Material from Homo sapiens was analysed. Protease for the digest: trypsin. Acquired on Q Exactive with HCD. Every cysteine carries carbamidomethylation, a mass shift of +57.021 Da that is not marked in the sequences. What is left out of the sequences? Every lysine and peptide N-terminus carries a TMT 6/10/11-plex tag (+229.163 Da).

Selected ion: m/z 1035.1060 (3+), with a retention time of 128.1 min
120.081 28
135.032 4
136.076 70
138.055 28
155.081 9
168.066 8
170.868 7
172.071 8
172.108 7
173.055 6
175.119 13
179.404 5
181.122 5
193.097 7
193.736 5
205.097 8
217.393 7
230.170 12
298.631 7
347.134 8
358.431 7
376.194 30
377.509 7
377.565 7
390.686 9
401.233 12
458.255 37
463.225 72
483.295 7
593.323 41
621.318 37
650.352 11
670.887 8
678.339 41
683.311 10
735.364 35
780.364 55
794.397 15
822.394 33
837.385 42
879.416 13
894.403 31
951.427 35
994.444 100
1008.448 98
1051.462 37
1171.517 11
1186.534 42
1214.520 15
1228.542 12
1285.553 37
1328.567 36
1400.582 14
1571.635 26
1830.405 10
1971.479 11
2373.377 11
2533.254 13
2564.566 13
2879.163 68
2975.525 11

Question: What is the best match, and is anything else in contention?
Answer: GGGGYGGSGDGYNGFGNDGGYGGGGPGYSGGSR 99%

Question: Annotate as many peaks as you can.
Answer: 120.081 imm F, 136.076 imm Y, 155.081 int. GP, 172.071 int. NG, 173.055 int. GD, 175.119 y1, 205.097 int. GF, 230.170 tag ion, 376.194 y4, 390.686 y8++, 401.233 b3, 458.255 b4, 463.225 y5, 593.323 a5, 621.318 b5, 678.339 b6, 683.311 y7, 735.364 b7, 780.364 y8, 794.397 a8, 822.394 b8, 837.385 y9, 879.416 b9, 894.403 y10, 951.427 y11, 994.444 b10, 1008.448 y12, 1051.462 b11, 1171.517 y13, 1186.534 a12, 1214.520 b12, 1228.542 y14, 1285.553 y15, 1328.567 b13, 1400.582 y16, 1571.635 y18

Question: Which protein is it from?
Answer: Heterogeneous nuclear ribonucleoprotein A1 (HNRNPA1, P09651), residues 233 to 265.

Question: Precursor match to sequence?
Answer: Since the calculated m/z is 1035.1049, the error works out to +1.1 ppm.

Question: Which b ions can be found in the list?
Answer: b3, b4, b5, b6, b7, b8, b9, b10, b11, b12 and b13.